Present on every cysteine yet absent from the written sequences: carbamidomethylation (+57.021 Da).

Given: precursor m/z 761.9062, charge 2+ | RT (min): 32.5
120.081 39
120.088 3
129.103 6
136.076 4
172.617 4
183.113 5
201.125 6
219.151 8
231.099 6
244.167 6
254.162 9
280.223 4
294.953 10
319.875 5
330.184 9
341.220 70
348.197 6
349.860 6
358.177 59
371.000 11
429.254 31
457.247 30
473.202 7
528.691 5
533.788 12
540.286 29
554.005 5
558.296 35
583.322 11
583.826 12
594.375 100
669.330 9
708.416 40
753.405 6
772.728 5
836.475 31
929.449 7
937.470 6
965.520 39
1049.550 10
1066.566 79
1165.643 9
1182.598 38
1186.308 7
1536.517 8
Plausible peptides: {"[Gln->pyro-Glu]-QVFVTEQNPRPPK": "confident"}
Matched intensity: 88%
Neutral mass: 1521.798 Da
Residues whose order the peaks leave open: Q1-F3, P9-R10, P12-K13
What each peak is:
ion	m/z
y2	244.17
y3	341.22
y5	594.38
y6	708.42
y7	836.48
y8	965.52
y9	1066.57
y9 2+	533.79
y10	1165.64
y10 2+	583.32
b3	358.18
b4	457.25
b5	558.30
b8	929.45
b10	1182.60
y1-H2O	129.10
y9-NH3	1049.55
b5-H2O	540.29
b6-H2O	669.33
a2	183.11
a3	330.18
a4	429.25
int(VT)	201.13
int(TE)	231.10
int(PR)	254.16
int(TEQN)	473.20
F immonium	120.08
y10 2+ 13C	583.83

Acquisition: Species of origin: Homo sapiens. The experiment used HCD for fragmentation.